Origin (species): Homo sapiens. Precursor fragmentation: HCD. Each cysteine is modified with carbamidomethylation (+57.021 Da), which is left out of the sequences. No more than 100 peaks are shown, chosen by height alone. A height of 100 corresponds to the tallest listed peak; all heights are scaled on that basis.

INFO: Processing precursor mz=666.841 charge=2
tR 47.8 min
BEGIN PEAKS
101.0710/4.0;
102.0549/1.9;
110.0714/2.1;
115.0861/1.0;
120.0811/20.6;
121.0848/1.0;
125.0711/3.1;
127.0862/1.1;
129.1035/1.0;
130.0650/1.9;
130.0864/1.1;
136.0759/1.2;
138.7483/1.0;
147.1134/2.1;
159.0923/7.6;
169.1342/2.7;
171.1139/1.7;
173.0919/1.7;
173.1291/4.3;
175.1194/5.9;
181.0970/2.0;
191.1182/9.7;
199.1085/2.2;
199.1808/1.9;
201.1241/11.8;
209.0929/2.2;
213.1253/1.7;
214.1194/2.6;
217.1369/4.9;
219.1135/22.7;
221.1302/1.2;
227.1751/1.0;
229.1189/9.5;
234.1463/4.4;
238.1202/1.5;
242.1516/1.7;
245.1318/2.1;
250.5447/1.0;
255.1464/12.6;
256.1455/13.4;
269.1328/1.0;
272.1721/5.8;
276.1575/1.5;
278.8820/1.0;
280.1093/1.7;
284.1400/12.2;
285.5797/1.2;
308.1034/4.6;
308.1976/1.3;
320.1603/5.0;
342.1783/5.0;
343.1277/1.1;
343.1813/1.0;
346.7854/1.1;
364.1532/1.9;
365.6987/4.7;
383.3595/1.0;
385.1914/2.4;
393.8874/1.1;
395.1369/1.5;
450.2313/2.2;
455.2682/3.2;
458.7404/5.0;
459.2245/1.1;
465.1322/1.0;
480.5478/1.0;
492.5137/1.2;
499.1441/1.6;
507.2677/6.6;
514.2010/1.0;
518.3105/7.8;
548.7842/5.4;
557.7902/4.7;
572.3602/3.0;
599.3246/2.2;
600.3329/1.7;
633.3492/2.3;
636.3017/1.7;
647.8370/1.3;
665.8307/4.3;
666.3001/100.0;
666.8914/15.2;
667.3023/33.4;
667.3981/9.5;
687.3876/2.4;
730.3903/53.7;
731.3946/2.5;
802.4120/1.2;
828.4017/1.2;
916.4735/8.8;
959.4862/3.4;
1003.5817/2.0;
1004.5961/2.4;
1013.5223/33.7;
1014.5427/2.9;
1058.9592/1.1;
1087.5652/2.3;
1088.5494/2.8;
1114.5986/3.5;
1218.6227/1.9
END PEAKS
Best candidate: FATPWPDFVPR
Match probability: 99%
Modified residues: none; Monoisotopic mass: 1331.6663 Da; Bonds covered: 7 of 10; Organism: Homo sapiens; Residues whose order the peaks leave open: F1-A2, P6-D7, F8-V9
Peak labels: 175.12 -> y1, 272.17 -> y2, 518.31 -> y4, 730.39 -> y6, 365.70 -> y6++, 916.47 -> y7, 458.74 -> y7++, 1013.52 -> y8, 507.27 -> y8++, 557.79 -> y9++, 219.11 -> b2, 320.16 -> b3, 255.15 -> y2-NH3, 548.78 -> y9-H2O++, 191.12 -> a2, 171.11 -> TP-CO internal, 173.09 -> AT internal, 181.10 -> TP-H2O internal, 199.11 -> TP internal, 256.15 -> PW-CO internal, 284.14 -> PW internal, 385.19 -> TPW internal, 459.22 -> PDFV internal, 120.08 -> immonium F, 159.09 -> immonium W, 121.08 -> immonium F 13C, 731.39 -> y6 13C